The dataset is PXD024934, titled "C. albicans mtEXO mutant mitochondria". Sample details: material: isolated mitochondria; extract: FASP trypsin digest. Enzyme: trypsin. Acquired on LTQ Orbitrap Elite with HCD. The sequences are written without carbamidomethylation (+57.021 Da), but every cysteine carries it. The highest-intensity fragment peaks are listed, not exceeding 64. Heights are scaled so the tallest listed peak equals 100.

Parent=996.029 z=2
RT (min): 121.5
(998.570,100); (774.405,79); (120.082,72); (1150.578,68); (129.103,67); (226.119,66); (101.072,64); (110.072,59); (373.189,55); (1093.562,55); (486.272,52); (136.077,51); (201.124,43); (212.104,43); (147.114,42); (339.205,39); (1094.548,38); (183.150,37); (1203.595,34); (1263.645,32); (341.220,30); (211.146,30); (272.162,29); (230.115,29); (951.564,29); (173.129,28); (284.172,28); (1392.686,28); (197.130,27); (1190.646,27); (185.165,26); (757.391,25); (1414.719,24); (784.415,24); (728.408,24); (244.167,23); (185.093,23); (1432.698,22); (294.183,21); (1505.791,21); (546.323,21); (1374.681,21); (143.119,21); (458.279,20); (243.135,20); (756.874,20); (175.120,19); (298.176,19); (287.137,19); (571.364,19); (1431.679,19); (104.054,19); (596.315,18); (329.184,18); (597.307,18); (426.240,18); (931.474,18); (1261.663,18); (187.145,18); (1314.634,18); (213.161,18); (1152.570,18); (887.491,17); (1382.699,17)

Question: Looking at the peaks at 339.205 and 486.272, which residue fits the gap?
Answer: With a residue mass of 147.068, phenylalanine (F) matches the gap of 147.067.

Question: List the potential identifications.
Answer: LPQFIELGPPDLCNIHK, 0.99

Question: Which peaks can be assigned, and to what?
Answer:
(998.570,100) unknown; (774.405,79) unknown; (120.082,72) imm. F; (1150.578,68) y10; (129.103,67) y1-H2O; (226.119,66) unknown; (101.072,64) imm. Q; (110.072,59) imm. H; (373.189,55) internal-PQF; (1093.562,55) y9; (486.272,52) b4; (136.077,51) unknown; (201.124,43) unknown; (212.104,43) unknown; (147.114,42) y1; (339.205,39) b3; (1094.548,38) unknown; (183.150,37) a2; (1203.595,34) unknown; (1263.645,32) y11; (341.220,30) unknown; (211.146,30) b2; (272.162,29) unknown; (230.115,29) unknown; (951.564,29) unknown; (173.129,28) unknown; (284.172,28) y2; (1392.686,28) y12; (197.130,27) unknown; (1190.646,27) unknown; (185.165,26) unknown; (757.391,25) unknown; (1414.719,24) unknown; (784.415,24) y6; (728.408,24) b6; (244.167,23) unknown; (185.093,23) unknown; (1432.698,22) unknown; (294.183,21) unknown; (1505.791,21) y13; (546.323,21) unknown; (1374.681,21) y12-H2O; (143.119,21) unknown; (458.279,20) a4; (243.135,20) unknown; (756.874,20) unknown; (175.120,19) unknown; (298.176,19) unknown; (287.137,19) unknown; (571.364,19) unknown; (1431.679,19) unknown; (104.054,19) unknown; (596.315,18) unknown; (329.184,18) unknown; (597.307,18) unknown; (426.240,18) unknown; (931.474,18) unknown; (1261.663,18) unknown; (187.145,18) unknown; (1314.634,18) unknown; (213.161,18) unknown; (1152.570,18) unknown; (887.491,17) unknown; (1382.699,17) unknown